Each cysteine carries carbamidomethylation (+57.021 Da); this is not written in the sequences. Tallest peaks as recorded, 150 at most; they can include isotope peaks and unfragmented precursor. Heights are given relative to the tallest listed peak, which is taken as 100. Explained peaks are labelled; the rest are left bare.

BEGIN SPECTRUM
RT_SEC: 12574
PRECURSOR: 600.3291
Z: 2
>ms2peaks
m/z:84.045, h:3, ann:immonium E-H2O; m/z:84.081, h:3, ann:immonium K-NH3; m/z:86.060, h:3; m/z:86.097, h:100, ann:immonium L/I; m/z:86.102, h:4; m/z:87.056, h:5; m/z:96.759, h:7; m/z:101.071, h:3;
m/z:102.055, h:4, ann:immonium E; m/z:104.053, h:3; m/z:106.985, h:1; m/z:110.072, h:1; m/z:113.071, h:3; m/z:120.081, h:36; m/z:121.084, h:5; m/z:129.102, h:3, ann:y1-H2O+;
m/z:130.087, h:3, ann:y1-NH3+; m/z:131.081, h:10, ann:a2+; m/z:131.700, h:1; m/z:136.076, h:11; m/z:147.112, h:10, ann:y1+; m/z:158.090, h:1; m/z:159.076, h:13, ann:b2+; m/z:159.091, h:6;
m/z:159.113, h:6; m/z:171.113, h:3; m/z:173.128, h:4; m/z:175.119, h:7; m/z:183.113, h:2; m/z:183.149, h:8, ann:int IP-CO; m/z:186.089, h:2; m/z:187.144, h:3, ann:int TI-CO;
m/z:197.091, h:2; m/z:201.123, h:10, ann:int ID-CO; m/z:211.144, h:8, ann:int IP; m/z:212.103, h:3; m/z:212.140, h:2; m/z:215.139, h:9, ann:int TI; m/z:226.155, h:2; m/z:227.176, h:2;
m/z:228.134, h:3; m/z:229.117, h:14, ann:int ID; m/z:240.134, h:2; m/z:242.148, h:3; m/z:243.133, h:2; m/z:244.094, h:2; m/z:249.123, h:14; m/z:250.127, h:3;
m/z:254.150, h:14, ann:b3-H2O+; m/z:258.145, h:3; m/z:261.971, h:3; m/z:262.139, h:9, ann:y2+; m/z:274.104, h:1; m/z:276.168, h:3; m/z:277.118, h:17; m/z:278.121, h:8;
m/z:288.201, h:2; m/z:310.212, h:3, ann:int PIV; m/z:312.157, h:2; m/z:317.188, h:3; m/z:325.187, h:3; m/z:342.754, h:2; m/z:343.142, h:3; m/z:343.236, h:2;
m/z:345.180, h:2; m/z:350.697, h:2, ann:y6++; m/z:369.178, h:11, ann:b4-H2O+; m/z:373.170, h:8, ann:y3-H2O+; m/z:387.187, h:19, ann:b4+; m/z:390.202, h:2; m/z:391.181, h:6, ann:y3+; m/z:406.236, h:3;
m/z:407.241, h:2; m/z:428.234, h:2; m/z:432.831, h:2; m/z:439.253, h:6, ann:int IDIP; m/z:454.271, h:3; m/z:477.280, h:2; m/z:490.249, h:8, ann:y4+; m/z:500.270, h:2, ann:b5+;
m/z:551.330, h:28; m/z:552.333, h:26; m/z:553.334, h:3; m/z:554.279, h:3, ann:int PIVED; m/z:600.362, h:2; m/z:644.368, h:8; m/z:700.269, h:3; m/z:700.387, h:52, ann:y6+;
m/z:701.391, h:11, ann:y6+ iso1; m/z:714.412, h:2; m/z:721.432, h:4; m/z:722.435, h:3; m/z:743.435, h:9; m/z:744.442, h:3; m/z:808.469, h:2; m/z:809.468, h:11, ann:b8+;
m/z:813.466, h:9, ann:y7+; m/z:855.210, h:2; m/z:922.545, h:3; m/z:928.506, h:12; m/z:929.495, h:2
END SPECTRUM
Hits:
* GTIDIPIVEDK (0.99)
Modified residues: none | Formula: C53H90N12O19 | Calculated monoisotopic mass: 1198.6445 Da | Precursor mass error: -0.7 ppm | Protein: Pseudouridylate synthase RPUSD4, mitochondrial (TRIADDRAFT_64176, B3S5A5) | Neutral mass: 1198.644 Da

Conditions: The sample under study is from Trichoplax sp. H2. Sample conditions: material: whole animals. Digest: trypsin. Measured on Q Exactive (HCD).